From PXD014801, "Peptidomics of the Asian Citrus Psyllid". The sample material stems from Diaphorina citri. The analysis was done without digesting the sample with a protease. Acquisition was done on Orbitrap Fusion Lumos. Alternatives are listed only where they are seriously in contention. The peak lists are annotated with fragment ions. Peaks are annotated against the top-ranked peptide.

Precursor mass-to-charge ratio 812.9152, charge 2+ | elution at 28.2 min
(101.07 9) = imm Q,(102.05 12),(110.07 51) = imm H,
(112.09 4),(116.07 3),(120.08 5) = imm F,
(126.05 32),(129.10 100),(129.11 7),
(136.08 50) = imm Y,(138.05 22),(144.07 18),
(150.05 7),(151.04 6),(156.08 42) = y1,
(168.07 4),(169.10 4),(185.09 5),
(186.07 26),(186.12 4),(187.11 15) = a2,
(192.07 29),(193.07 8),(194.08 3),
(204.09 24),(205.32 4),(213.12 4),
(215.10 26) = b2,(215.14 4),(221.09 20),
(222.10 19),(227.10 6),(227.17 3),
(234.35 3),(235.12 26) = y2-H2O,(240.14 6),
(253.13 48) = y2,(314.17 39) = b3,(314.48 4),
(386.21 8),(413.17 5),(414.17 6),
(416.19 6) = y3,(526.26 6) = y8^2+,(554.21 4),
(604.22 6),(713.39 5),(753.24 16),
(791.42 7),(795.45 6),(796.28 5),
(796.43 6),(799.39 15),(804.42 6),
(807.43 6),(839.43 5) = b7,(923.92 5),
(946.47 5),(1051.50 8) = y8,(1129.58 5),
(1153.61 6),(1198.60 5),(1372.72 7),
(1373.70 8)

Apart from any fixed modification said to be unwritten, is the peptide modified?
No, none.

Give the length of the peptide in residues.
A total of 13 residues.

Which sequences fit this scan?
DVVIFHQNKQYPH (prob. 99%)

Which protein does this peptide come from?
LOW QUALITY PROTEIN: homeobox protein 2-like (LOC108253070, A0A3Q0J9Q9), residues 146 to 158 (other genes whose proteins hold it: 1).

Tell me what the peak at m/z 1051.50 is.
Ion: y8. m/z: 1051.50. Corresponds to the last 8 residues (HQNKQYPH), charge 1+.